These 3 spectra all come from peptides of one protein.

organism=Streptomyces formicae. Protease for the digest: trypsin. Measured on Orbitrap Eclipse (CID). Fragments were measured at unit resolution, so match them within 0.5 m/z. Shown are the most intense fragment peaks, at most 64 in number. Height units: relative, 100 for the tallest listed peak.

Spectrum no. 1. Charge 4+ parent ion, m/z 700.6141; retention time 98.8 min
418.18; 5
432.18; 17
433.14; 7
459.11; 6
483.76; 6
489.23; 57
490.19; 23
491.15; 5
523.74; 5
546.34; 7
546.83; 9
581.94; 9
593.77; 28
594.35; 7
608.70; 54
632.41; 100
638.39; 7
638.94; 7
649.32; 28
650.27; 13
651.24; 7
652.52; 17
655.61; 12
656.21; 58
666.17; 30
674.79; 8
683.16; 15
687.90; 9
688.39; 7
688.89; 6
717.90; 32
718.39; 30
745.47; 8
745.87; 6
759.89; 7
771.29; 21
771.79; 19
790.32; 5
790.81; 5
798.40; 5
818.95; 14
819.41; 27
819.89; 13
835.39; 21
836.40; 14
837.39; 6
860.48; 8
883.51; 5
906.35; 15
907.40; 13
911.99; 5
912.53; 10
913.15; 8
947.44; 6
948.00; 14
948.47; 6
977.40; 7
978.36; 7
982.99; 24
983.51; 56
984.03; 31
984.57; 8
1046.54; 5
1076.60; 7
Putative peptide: (+304.21)-NDK(+304.21)PVLVDFWAAWC(+57.02)GPC(+57.02)R
Match probability: 99%
Marked peaks: y6²⁺ at 418.18 | y3 at 432.18 | b3²⁺ at 483.76 | y4 at 489.23 | y4 isotope at 490.19 | b5²⁺ at 581.94 | b6²⁺ at 638.39 | y5 at 649.32 | y5 isotope at 650.27 | y10²⁺ at 656.21 | b7²⁺ at 687.90 | b8²⁺ at 745.47 | b9²⁺ at 818.95 | y6 at 835.39 | y6 isotope at 836.40 | y7 at 906.35 | b10²⁺ at 911.99 | b11²⁺ at 948.00 | y8 at 977.40 | b12²⁺ at 983.51

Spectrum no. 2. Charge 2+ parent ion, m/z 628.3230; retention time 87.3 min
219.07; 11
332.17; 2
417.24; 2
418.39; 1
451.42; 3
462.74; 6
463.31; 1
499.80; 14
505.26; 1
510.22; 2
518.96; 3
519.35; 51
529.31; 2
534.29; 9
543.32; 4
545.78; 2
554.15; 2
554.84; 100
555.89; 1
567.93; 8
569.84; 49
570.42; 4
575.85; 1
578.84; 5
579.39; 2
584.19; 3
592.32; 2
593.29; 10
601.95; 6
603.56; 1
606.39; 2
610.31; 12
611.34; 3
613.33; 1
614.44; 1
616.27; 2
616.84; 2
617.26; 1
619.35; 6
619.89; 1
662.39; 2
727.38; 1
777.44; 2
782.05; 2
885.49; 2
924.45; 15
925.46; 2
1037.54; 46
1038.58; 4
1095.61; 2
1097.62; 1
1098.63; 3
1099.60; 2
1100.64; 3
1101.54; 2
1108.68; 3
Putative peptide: (+304.21)-DLEDFIAE
Match probability: 98%
Marked peaks: y2 at 219.07 | y3 at 332.17 | precursor-H2O²⁺ at 619.35 | b4 at 777.44 | b5 at 924.45 | b5 isotope at 925.46 | b6 at 1037.54 | b6 isotope at 1038.58 | b7 at 1108.68

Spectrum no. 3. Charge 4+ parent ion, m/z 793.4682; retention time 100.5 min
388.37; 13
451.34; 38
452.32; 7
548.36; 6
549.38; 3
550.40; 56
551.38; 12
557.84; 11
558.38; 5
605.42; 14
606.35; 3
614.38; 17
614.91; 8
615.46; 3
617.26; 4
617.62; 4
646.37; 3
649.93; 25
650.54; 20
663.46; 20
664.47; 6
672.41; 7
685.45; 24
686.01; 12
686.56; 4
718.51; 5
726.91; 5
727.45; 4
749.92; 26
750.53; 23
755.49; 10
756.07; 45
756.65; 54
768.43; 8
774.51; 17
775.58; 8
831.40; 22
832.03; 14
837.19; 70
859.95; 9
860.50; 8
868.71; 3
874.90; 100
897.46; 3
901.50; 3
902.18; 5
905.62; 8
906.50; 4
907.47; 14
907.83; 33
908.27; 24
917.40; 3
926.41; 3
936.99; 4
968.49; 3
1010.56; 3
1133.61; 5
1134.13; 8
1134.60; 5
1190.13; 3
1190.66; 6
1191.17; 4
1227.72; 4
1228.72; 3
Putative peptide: (+304.21)-QIAPSLEAIAAEYGDK(+304.21)IEIVK(+304.21)
Match probability: 99%
Marked peaks: y1 at 451.34 | y1 isotope at 452.32 | y2 at 550.40 | y2 isotope at 551.38 | b8²⁺ at 557.84 | b9²⁺ at 614.38 | b3 at 617.26 | b10²⁺ at 649.93 | y3 at 663.46 | y3 isotope at 664.47 | b11²⁺ at 685.45 | b12²⁺ at 749.92 | y8²⁺ at 755.49 | y4-H2O at 774.51 | y4-H2O isotope at 775.58 | b13²⁺ at 831.40 | y9²⁺ at 837.19 | b14²⁺ at 859.95 | b6-NH3 at 897.46 | y10²⁺ at 901.50 | y5 at 905.62 | y5 isotope at 906.50 | y11²⁺ at 936.99 | b16²⁺ at 1133.61 | b17²⁺ at 1190.13 | b9 at 1227.72 | b9 isotope at 1228.72

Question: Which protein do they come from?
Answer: Thioredoxin (KY5_4054, A0A291QBS1).

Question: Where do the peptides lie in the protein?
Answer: NDKPVLVDFWAAWCGPCR (20-37), QIAPSLEAIAAEYGDKIEIVK (38-58), DLEDFIAE (103-110).

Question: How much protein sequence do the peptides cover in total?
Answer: They cover 43% of the protein, 47 of its 110 residues.